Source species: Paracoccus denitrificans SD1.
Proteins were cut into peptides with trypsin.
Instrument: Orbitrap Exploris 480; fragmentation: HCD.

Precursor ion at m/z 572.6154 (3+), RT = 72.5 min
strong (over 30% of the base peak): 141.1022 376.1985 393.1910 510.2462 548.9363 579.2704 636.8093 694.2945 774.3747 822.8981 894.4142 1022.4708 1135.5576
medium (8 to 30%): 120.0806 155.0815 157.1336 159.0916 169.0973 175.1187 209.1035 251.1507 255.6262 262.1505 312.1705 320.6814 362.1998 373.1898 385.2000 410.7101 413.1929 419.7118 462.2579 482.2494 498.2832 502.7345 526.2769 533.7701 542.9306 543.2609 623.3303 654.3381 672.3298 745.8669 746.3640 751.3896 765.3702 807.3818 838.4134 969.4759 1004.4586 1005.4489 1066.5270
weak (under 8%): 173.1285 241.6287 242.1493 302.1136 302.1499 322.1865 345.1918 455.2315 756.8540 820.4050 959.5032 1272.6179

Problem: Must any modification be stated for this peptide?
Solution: No, nothing to report.

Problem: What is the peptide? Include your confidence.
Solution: APGFAHLQSIDWMSR
Assignment confidence: confident
Alternative assignments: none

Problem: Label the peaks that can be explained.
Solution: 694.29: y5 | 774.37: y13 2+ | 894.41: y7 | 579.27: y4 | 548.94: y14 3+ | 1022.47: y8 | 141.10: a2 | 510.25: PGFAH internal | 1135.56: y9 | 636.81: y10 2+ | 822.90: y14 2+ | 393.19: y3 | 623.33: PGFAHL internal | 807.38: y6 | 159.09: Imm-W | 169.10: b2 | 413.19: GFAH internal | 1005.45: y8-NH3 | 672.33: y11 2+ | 155.08: PG internal | 262.15: y2 | 209.10: AH internal | 175.12: y1 | 746.36: y12 2+ isotope | 373.19: b4 | 251.15: HL internal | 745.87: y12 2+ | 765.37: y13-H2O 2+ | 120.08: Imm-F | 1004.46: y8-H2O | 502.73: y8-H2O 2+ | 1272.62: y10 | 345.19: a4 | 242.15: LQ internal | 302.15: PGF internal | 302.11: DW internal | 455.23: b9 2+ | 322.19: AHL internal